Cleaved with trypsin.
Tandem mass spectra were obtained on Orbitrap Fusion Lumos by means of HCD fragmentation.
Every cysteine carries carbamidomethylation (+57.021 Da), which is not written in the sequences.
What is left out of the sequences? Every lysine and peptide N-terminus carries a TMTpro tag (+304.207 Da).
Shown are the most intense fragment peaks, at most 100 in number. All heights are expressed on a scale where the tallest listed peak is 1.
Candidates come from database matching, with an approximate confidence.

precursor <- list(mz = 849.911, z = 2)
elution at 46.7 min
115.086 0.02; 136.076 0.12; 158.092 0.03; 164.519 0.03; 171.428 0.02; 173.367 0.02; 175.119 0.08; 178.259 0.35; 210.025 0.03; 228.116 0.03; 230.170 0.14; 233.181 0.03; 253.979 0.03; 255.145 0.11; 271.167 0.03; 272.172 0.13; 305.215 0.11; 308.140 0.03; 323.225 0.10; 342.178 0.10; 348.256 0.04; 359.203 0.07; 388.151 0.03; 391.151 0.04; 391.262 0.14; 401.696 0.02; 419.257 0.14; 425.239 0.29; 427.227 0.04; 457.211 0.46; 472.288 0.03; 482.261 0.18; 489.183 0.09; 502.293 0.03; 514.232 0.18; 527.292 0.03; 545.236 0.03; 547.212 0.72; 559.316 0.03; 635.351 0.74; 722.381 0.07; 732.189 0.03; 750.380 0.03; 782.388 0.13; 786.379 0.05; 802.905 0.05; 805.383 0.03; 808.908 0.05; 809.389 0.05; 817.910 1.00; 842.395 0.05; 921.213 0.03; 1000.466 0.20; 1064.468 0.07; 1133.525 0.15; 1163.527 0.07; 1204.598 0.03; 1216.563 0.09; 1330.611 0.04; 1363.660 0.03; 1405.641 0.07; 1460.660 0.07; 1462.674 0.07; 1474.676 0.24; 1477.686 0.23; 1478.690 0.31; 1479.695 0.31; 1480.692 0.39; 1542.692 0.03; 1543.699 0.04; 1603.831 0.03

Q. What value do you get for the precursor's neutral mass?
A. Using (m/z − 1.00728) × 2, the mass is 1697.807 Da.

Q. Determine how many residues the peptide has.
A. Length: 11 residues.

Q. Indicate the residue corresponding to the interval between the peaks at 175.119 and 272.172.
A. The gap amounts to 97.053; the matching residue is proline (P) at residue mass 97.053.

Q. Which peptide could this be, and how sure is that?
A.
- NM[+15.9949]GYYDYISPR (99%)

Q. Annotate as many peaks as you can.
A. 136.076 [immonium Y], 158.092 [y1-NH3], 175.119 [y1], 255.145 [y2-NH3], 272.172 [y2], 305.215 [intact tag], 342.178 [y3-NH3], 359.203 [y3], 391.262 [a1], 419.257 [b1], 472.288 [y4], 502.293 [b2-CH4SO], 559.316 [b3-CH4SO], 635.351 [y5], 722.381 [b4-CH4SO], 750.380 [y6], 786.379 [b4], 817.910 [prec-CH4SO++], 1000.466 [b6-CH4SO], 1064.468 [b6], 1133.525 [y9], 1163.527 [b7-CH4SO], 1216.563 [y10-CH4SO]

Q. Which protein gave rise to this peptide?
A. 2-oxoglutarate dehydrogenase-like, mitochondrial (Ogdhl, E9Q7L0), residues 967 to 977.

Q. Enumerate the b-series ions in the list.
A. b1, b4 and b6.